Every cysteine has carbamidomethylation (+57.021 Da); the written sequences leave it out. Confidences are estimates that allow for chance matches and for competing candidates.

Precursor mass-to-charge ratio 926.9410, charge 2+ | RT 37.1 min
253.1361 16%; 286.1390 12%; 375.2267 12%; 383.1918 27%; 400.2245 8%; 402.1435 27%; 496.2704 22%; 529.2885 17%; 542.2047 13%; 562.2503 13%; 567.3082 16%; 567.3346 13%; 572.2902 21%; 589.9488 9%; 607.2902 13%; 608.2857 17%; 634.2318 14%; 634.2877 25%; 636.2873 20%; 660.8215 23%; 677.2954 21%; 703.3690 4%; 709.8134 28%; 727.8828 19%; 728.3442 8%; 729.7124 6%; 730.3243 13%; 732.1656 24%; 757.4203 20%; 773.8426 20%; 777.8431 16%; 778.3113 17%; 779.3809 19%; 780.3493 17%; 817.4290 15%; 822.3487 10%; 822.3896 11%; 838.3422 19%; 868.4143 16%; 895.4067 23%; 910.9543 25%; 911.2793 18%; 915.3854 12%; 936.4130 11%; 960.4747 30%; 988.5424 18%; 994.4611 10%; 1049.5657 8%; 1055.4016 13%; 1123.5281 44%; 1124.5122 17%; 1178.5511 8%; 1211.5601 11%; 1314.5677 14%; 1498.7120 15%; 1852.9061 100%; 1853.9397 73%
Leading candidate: GLDLPAYETAGSAGM[Oxidation]DLR
How sure: good, 90%
Elemental formula: C78H125N21O29S
Monoisotopic mass: 1851.8673 Da
Precursor mass error: +0.1 ppm
Intensity explained: 12%
Bonds covered: 8 of 17
From protein: Deoxyuridine 5'-triphosphate nucleotidohydrolase (dut, Q57BK5)
Species: Brucella abortus
Measured neutral mass: 1851.867 Da
Order taken from the database: G1-D3, L4-P5, G11-A13, G14-R18
Ion assignments:
253.1361 16% [?]; 286.1390 12% [b3]; 375.2267 12% [?]; 383.1918 27% [?]; 400.2245 8% [?]; 402.1435 27% [?]; 496.2704 22% [b5]; 529.2885 17% [?]; 542.2047 13% [?]; 562.2503 13% [y11(2+)]; 567.3082 16% [b6]; 567.3346 13% [?]; 572.2902 21% [?]; 589.9488 9% [?]; 607.2902 13% [y5]; 608.2857 17% [?]; 634.2318 14% [?]; 634.2877 25% [?]; 636.2873 20% [?]; 660.8215 23% [?]; 677.2954 21% [?]; 703.3690 4% [?]; 709.8134 28% [?]; 727.8828 19% [?]; 728.3442 8% [?]; 729.7124 6% [?]; 730.3243 13% [?]; 732.1656 24% [?]; 757.4203 20% [?]; 773.8426 20% [?]; 777.8431 16% [?]; 778.3113 17% [?]; 779.3809 19% [?]; 780.3493 17% [?]; 817.4290 15% [?]; 822.3487 10% [?]; 822.3896 11% [y8]; 838.3422 19% [?]; 868.4143 16% [?]; 895.4067 23% [?]; 910.9543 25% [?]; 911.2793 18% [?]; 915.3854 12% [?]; 936.4130 11% [?]; 960.4747 30% [b9]; 988.5424 18% [?]; 994.4611 10% [y10]; 1049.5657 8% [?]; 1055.4016 13% [?]; 1123.5281 44% [?]; 1124.5122 17% [?]; 1178.5511 8% [?]; 1211.5601 11% [?]; 1314.5677 14% [?]; 1498.7120 15% [?]; 1852.9061 100% [?]; 1853.9397 73% [?]

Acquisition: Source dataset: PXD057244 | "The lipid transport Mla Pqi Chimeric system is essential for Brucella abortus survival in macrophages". In terms of species, the sample is from Brucella abortus. Conditions of this sample: material: cell lysate; extract: Strep-tag affinity pull-down of MpcA (MagStrep XT beads). Proteolysis was carried out with trypsin. Instrument | timsTOF Pro.